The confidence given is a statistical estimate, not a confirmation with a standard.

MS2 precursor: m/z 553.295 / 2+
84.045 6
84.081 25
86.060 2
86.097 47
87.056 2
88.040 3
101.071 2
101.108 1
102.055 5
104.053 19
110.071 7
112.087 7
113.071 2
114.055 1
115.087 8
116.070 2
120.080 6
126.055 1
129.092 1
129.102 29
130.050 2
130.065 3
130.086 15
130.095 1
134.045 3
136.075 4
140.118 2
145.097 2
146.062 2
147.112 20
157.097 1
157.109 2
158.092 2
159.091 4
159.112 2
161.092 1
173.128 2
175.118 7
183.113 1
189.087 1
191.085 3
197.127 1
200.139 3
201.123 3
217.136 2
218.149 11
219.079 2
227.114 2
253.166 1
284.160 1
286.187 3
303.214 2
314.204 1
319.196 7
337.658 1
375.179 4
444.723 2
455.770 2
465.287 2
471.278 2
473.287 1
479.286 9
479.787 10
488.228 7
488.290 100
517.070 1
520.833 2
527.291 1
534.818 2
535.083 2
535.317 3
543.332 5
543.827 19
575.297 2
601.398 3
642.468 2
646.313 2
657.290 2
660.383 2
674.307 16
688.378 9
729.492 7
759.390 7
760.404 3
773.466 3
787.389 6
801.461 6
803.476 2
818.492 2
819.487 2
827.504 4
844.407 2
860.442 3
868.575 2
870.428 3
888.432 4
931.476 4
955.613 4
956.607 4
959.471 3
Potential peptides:
  RAMEWITAK (98%)
Bond coverage: 5 of 8; Protein: ATP-dependent 6-phosphofructokinase, platelet type (PFKP, Q01813); Precursor neutral mass: 1104.575 Da; Order taken from the database: R1-E4
Fragment annotation:
* 147.112 = y1
* 218.149 = y2
* 319.196 = y3
* 488.228 = b4
* 674.307 = b5
* 337.658 = b5^2
* 787.389 = b6
* 888.432 = b7
* 444.723 = b7^2
* 959.471 = b8
* 129.102 = y1-H2O
* 130.086 = y1-NH3
* 200.139 = y2-H2O
* 201.123 = y2-NH3
* 931.476 = y8-H2O
* 870.428 = b7-H2O
* 646.313 = a5
* 759.390 = a6
* 860.442 = a7
* 84.045 = imm E-H2O
* 84.081 = imm K-NH3
* 86.097 = imm L/I
* 101.108 = imm K
* 102.055 = imm E
* 104.053 = imm M
* 112.087 = imm R-NH3
* 159.091 = imm W
* 760.404 = a6 13C

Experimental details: Sample organism: Homo sapiens. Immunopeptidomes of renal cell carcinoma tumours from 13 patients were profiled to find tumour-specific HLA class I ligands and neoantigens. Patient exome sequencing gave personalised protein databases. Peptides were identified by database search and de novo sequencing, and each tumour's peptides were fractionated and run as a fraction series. Sample conditions: material: kidney tumour tissue; clinical group: renal cell carcinoma; extract: HLA class I immunopeptides (W6/32 immunoprecipitation); fraction: 3. Measurement was carried out with no protease digestion. The mass spectrometer was Q Exactive HF.